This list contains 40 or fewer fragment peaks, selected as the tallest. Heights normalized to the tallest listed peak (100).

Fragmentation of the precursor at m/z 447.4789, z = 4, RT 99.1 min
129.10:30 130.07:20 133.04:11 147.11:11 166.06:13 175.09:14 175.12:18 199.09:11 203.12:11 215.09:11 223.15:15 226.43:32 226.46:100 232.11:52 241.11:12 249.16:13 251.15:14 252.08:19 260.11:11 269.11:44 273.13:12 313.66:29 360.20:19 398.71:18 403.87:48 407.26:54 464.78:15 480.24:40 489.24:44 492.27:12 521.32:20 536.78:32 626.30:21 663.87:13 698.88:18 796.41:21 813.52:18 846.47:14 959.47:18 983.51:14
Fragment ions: {"175.12": "y1", "846.47": "y7", "983.51": "y8", "492.27": "y8++", "698.88": "y12++", "260.11": "b2", "133.04": "a1", "232.11": "a2"}
First choice: C[Carbamidomethyl]VMATLQHTAEEIKR [0.90]
Modified residues: carbamidomethylation on C1 | Formula: C74H127N23O24S2 | Calculated mass: 1785.8866 Da | Mass error: -0.0 ppm | Explained intensity: 16% | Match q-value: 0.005 | Precursor neutral mass: 1785.886 Da | Stretches of unproven order: C1-V2, A4-Q7, T9-K14
Probably co-isolated: MHLYGLHEGQR (3+, m/z 447.56): b2 269.11, y3 360.20, y4 489.24, y5 626.30, y7 796.41, y8 959.47

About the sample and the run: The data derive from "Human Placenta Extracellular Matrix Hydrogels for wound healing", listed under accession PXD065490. Derived from Homo sapiens. The sample: material: decellularized placental extracellular matrix. The enzyme used for digestion was trypsin. The experiment used Orbitrap Exploris 480 as its mass spectrometer.